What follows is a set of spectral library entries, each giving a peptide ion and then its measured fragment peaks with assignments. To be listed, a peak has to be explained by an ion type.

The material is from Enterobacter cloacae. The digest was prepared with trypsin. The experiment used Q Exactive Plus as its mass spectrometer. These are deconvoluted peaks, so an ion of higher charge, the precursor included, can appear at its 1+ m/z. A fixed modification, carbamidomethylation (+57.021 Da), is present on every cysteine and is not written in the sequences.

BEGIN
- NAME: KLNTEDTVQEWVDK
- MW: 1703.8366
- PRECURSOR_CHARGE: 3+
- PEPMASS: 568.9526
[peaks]
129.103 [465] y1-18
130.087 [218] y1-17
147.113 [473] y1
159.092 [239] W immonium
262.141 [391] y2
361.210 [262] y3
444.191 [127] int QEW
547.290 [449] y4
586.321 [144] b5
676.332 [540] y5
701.349 [423] b6
784.384 [854] b7-18
786.380 [234] y6-18
787.365 [796] y6-17
802.397 [883] b7
804.389 [999] y6
901.466 [199] b8
END
Estimated confidence: 99%

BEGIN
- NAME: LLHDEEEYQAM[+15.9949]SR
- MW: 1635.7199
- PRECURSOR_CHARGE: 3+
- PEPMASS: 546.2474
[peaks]
136.076 [999] Y immonium
158.093 [71] y1-17
175.120 [337] y1
364.239 [96] b3
416.228 [435] y4-64
480.225 [439] y4
544.287 [206] y5-64
590.297 [70] b5-18
608.287 [371] y5
737.348 [213] b6
866.391 [302] b7
END
Estimated confidence: 99%

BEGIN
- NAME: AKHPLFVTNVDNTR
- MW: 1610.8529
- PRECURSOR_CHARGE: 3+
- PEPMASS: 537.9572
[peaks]
120.081 [407] F immonium
175.119 [317] y1
319.188 [149] b3-18
390.209 [516] y3
505.236 [999] y4
604.307 [692] y5
666.412 [175] a6
676.390 [149] b6-18
694.403 [160] b6
718.350 [795] y6
765.479 [151] a7
793.479 [266] b7
802.370 [161] y7-17
819.397 [720] y7
END
Estimated confidence: 99%

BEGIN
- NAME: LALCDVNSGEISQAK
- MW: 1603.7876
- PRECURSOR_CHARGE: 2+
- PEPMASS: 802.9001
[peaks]
129.102 [180] y1-18
133.043 [182] C(cam) immonium
147.113 [151] y1
157.133 [218] a2
185.129 [585] b2
218.151 [199] y2
274.123 [155] int LC
389.151 [157] int LCD
433.244 [288] y4
546.324 [156] y5
732.390 [321] y7
819.425 [404] y8
933.467 [874] y9
1032.521 [999] y10
1129.553 [180] y11-18
1130.538 [232] y11-17
1147.561 [620] y11
1307.591 [574] y12
END
Estimated confidence: 99%